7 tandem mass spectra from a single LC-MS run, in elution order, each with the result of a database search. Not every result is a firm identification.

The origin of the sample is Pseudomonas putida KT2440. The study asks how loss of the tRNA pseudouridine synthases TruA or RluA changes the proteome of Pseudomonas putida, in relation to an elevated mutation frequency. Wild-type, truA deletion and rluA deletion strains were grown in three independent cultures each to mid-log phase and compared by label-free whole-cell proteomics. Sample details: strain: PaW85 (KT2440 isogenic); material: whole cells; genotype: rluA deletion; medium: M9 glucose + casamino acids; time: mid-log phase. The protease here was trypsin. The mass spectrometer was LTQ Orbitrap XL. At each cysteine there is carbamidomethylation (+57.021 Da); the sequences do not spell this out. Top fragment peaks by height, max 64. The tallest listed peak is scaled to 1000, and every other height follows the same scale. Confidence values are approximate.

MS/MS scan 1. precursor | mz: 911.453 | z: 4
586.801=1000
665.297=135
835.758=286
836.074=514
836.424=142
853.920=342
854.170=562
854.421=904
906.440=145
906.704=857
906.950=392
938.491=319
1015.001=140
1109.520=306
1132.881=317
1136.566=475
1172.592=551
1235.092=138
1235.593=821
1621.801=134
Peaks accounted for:
| m/z | ion |
|---|---|
| 586.801 | y12++ |
| 665.297 | b8 |
| 835.758 | y25+++ |
| 853.920 | y36++++ |
| 854.170 | y36++++ isotope |
| 854.421 | y36++++ 2nd isotope |
| 906.440 | p-H2O++++ |
| 906.704 | p-NH3++++ |
| 906.950 | p-NH3++++ isotope |
| 938.491 | y10 |
| 1015.001 | y21++ |
| 1136.566 | b13 |
| 1172.592 | y12 |
| 1235.092 | b26++ |
| 1235.593 | b26++ isotope |
Matches:
1. LDGGGGHAGTSILPEHIKDDGELGAAPHSFSTAGAAVK as its M+2 isotope, 60%
Precursor neutral mass: 3641.783 Da (M+2 peak)

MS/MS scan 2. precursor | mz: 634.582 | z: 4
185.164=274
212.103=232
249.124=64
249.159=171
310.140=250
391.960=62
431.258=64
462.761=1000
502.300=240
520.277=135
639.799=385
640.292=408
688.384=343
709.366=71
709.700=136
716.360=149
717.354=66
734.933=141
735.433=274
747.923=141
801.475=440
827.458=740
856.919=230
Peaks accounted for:
| m/z | ion |
|---|---|
| 249.159 | a2 |
| 310.140 | internal PPD |
| 431.258 | y5 |
| 462.761 | y10++ |
| 502.300 | b4 |
| 716.360 | internal PDKDFL |
| 827.458 | y9 |
Matches:
1. YLKPDYNPDKDFLPPDLAAAAAK as its M+2 isotope, 60%
Precursor neutral mass: 2534.299 Da (M+2 peak)

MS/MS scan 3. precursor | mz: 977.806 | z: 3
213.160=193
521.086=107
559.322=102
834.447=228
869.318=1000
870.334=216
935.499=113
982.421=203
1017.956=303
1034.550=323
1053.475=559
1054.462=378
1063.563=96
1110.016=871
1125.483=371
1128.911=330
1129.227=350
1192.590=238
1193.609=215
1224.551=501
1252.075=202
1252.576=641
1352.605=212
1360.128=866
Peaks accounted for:
| m/z | ion |
|---|---|
| 559.322 | y5 |
| 834.447 | y7 |
| 935.499 | y8 |
| 1054.462 | b8 |
| 1063.563 | y9 |
| 1125.483 | b9 |
| 1192.590 | y10 |
| 1224.551 | b10 |
| 1352.605 | b11 |
Matches:
1. YRDFIDEDAVQSANLEQTFQANNIK as its M+2 isotope, 90%
Precursor neutral mass: 2930.396 Da (M+2 peak)

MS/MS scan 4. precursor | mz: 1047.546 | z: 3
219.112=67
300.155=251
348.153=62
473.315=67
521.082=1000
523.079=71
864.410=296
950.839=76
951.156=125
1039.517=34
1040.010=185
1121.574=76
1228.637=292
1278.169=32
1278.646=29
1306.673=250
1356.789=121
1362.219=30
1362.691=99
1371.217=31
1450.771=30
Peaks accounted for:
| m/z | ion |
|---|---|
| 300.155 | b3 |
| 473.315 | y4 |
| 1121.574 | y20++ |
| 1228.637 | y22++ |
| 1278.169 | y23++ |
| 1306.673 | y24++ |
| 1356.789 | y13 |
| 1362.219 | y25-NH3++ |
Matches:
1. VAEVQGVTIYDDFAHHPTAIATTLDGLRK as its M+2 isotope, 75%
2. VAEVQGVTLYDDFAHHPTAIATTLDGLRK as its M+2 isotope, 15%
These differ only by I and L, which have the same mass.
Precursor neutral mass: 3139.616 Da (M+2 peak)

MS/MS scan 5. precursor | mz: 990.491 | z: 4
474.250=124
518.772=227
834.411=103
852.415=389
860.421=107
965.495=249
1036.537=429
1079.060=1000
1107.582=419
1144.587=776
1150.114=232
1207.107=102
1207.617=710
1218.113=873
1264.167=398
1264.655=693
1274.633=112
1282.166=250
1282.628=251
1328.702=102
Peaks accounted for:
| m/z | ion |
|---|---|
| 474.250 | b10-H2O++ |
| 518.772 | b11++ |
| 834.411 | b9-H2O |
| 852.415 | b9 |
| 965.495 | b10 |
| 1036.537 | b11 |
| 1079.060 | y20++ |
| 1107.582 | b12 |
| 1144.587 | y21++ |
| 1218.113 | y22++ |
| 1282.166 | y23++ |
Matches:
1. HLAVASDGTIAACQQFMGDADETAELLAIKRPGEPFK as its M+1 isotope, 55%
Precursor neutral mass: 3957.935 Da (M+1 peak)

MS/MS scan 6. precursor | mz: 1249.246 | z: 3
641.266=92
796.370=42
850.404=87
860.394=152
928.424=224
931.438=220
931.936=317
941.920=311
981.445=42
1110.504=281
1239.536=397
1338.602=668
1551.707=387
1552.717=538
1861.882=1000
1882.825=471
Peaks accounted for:
| m/z | ion |
|---|---|
| 641.266 | b5 |
| 850.404 | y8 |
| 860.394 | b15++ |
| 931.438 | y17++ |
| 931.936 | y17++ isotope |
| 941.920 | b16++ |
| 981.445 | y9 |
| 1110.504 | y10 |
| 1239.536 | y11 |
| 1338.602 | y12 |
| 1551.707 | y14 |
| 1552.717 | y14 isotope |
| 1861.882 | y17 |
| 1882.825 | b16 |
Matches:
1. YEPNHPAANKDGYVYYPNVNVVEEMADMISASR as its M+2 isotope, 90%
Precursor neutral mass: 3744.716 Da (M+2 peak)

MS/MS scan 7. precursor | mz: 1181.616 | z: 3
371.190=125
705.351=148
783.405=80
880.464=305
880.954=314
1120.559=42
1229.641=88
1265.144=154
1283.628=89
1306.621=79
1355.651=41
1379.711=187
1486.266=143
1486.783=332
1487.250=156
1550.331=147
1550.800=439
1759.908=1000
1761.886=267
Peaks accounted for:
| m/z | ion |
|---|---|
| 371.190 | b4 |
| 783.405 | b10 |
| 880.464 | y15++ |
| 1229.641 | y22++ |
| 1265.144 | y23++ |
| 1486.783 | y28++ |
| 1550.800 | y30++ |
| 1759.908 | y15 |
Matches:
1. AALDAGAGGVMVALNSIN(+0.98)GVPATSNTWLMNDLLRK as its M+1 isotope, 30%
2. AALDAGAGGVMVALNSINGVPATSNTWLMNDLLRK as its M+2 isotope, 15%
3. AALDAGAGGVMVALN(+0.98)SINGVPATSNTWLMNDLLRK as its M+1 isotope, 5%
Either deamidation, or the instrument picked a heavier isotope.
Precursor neutral mass: 3541.826 Da (M+1 peak)